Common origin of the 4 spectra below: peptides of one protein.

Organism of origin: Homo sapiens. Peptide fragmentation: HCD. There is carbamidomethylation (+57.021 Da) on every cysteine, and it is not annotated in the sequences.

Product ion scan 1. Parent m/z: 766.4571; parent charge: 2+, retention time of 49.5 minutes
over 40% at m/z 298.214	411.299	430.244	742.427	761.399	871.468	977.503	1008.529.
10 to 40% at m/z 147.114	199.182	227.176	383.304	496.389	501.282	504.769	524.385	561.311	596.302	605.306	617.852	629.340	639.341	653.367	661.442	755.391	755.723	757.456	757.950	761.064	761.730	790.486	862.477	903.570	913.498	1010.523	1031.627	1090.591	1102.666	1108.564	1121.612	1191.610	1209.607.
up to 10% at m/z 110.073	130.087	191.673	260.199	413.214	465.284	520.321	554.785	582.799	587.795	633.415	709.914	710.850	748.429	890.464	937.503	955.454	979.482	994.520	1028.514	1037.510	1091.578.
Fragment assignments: 1008.53: y9; 871.47: y8; 411.30: b4; 430.24: y4; 298.21: b3; 742.43: y7; 653.37: y12^2; 1121.61: y10; 661.44: b6; 501.28: y5; 629.34: y6; 790.49: b7; 1102.67: b10; 504.77: y9^2; 617.85: y11^2; 227.18: b2; 757.95: precursor-NH3^2; 1031.63: b9; 199.18: a2; 524.39: b5; 561.31: y10^2; 903.57: b8; 757.46: precursor-H2O^2; 383.30: a4; 496.39: a5; 709.91: y13^2; 413.21: y4-NH3; 110.07: immonium H
Sequence: LLALLHELQAPASR [99%]

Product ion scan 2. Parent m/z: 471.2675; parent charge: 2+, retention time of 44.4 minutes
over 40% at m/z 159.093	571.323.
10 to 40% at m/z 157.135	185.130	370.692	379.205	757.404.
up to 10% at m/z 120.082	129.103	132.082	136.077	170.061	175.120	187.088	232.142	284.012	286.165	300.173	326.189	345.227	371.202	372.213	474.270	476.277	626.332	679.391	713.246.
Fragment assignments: 571.32: y5; 159.09: immonium W; 379.21: y6^2; 757.40: y6; 370.69: y6-NH3^2; 157.14: a2; 185.13: b2; 286.17: y5^2; 345.23: y3; 474.27: y4; 300.17: int. LW; 232.14: y2; 175.12: y1
Sequence: ALWPELGR [99%]

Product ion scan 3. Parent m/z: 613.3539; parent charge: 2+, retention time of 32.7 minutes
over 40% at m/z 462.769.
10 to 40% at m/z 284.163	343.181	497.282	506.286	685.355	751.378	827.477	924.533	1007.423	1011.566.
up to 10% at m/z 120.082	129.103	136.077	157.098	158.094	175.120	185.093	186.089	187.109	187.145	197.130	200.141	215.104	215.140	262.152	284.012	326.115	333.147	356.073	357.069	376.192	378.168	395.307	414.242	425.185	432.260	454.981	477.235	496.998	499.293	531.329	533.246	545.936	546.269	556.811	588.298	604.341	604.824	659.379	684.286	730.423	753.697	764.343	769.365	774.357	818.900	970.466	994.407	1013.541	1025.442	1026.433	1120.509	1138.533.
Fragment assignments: 462.77: y9^2; 506.29: y10^2; 827.48: y8; 924.53: y9; 497.28: y10-H2O^2; 1011.57: y10; 284.16: b3-H2O; 187.15: a2; 215.14: b2; 185.09: int. SP; 197.13: b2-H2O; 432.26: y4; 730.42: y7; 414.24: y8^2; 157.10: int. SP-CO; 175.12: y1; 531.33: y5; 187.11: int. VS; 604.34: precursor-H2O^2; 262.15: y2; 158.09: y1-NH3; 556.81: y11^2
Sequence: LTSPPAQVAVSR [99%]

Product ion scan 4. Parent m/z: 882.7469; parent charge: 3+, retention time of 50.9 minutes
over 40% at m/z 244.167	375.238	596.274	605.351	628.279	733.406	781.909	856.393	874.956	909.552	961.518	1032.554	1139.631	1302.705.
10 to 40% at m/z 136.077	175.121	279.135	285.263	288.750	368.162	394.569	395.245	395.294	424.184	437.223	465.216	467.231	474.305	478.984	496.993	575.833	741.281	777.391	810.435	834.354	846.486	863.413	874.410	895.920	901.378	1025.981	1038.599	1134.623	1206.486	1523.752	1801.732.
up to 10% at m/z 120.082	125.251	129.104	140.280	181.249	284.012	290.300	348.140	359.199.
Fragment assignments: 733.41: y6; 856.39: b7; 375.24: y3; 961.52: y8; 605.35: y5; 596.27: b5; 1032.55: y9; 1025.98: y18^2; 474.31: y4; 895.92: y16^2; 846.49: y7; 467.23: b4; 175.12: y1; 368.16: b3; 136.08: immonium Y; 120.08: immonium F
Sequence: YGFVEPYPDNTDDTADIQMVTVR [99%]

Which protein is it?
N-lysine methyltransferase SETD6 (SETD6, Q8TBK2).

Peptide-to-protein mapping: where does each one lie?
LTSPPAQVAVSR (57-68), LLALLHELQAPASR (126-139), ALWPELGR (145-152), YGFVEPYPDNTDDTADIQMVTVR (297-319).

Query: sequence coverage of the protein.
The coverage comes to 57 of 473 residues, or 12%.